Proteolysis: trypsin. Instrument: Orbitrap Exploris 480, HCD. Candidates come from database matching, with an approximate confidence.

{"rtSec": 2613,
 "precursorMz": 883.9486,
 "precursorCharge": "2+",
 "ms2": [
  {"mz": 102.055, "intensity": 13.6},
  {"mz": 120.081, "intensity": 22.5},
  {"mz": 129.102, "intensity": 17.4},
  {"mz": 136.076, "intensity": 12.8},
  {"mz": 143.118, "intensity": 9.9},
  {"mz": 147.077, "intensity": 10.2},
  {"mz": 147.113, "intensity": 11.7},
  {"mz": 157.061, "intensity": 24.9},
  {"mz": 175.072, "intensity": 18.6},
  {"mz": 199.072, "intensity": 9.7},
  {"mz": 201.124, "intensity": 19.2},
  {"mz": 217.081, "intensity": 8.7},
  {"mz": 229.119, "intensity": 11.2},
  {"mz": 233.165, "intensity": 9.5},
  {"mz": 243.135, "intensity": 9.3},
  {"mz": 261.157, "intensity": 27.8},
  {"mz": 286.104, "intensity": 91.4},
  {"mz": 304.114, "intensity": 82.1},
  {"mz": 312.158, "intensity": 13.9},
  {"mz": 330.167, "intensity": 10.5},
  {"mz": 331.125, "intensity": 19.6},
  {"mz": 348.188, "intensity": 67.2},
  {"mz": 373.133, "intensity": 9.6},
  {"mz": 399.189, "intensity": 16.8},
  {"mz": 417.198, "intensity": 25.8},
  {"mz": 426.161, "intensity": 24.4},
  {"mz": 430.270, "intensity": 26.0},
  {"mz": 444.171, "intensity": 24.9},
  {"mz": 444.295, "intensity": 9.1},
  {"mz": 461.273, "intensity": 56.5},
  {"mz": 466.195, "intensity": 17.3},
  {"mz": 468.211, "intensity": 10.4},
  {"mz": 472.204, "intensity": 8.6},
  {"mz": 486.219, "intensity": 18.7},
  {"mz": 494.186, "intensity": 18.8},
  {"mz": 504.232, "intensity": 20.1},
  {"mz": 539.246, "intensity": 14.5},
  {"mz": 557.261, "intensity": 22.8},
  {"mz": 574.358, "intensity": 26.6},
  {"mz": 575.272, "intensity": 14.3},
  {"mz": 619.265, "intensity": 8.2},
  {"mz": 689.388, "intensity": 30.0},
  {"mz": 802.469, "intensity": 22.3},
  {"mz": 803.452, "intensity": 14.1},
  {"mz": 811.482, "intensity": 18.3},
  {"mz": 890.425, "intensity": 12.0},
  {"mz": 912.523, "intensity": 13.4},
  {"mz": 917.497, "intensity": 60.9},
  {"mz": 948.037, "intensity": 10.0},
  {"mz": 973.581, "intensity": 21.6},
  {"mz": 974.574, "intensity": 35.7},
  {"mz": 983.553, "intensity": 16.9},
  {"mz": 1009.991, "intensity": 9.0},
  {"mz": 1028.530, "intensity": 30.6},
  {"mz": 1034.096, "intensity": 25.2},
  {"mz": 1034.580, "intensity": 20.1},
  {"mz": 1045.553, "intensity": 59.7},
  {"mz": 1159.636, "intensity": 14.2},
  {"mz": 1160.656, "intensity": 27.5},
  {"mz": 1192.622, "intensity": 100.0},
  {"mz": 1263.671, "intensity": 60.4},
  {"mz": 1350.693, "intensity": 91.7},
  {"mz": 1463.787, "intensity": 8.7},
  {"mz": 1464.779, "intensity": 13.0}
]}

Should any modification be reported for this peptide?
No, there is none to report.

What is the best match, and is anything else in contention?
{"SSELSAFQDLDILSGGK": "99%"}

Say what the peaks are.
E immonium (102.06); F immonium (120.08); y1-H2O (129.10); a2 (147.08); y1 (147.11); b2-H2O (157.06); b2 (175.07); SE-H2O internal (199.07); LS internal (201.12); SE internal (217.08); DL internal (229.12); EL internal (243.14); y3 (261.16); b3-H2O (286.10); b3 (304.11); SEL-H2O internal (312.16); SEL internal (330.17); y4 (348.19); b4-H2O (399.19); b4 (417.20); y5 (461.27); QDLD internal (472.20); b5-H2O (486.22); b5 (504.23); b6-H2O (557.26); y6 (574.36); b6 (575.27); y7 (689.39); y8 (802.47); y9 (917.50); y10-NH3 (1028.53); y10 (1045.55); y11 (1192.62); y12 (1263.67); y13 (1350.69); y14 (1463.79); y14 13C (1464.78)

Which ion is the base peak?
m/z 1192.622 corresponds to y11, i.e. the last 11 residues (FQDLDILSGGK), charge 1+.

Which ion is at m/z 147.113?
The ion at m/z 147.113 is y1, corresponding to the last residue (K), charge 1+.

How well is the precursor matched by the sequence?
We calculate m/z 883.9440, so the error is +5.2 ppm.

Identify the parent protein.
non-specific protein-tyrosine kinase (Celly_2644, F0R9W6, Cellulophaga lytica), residues 60 to 76.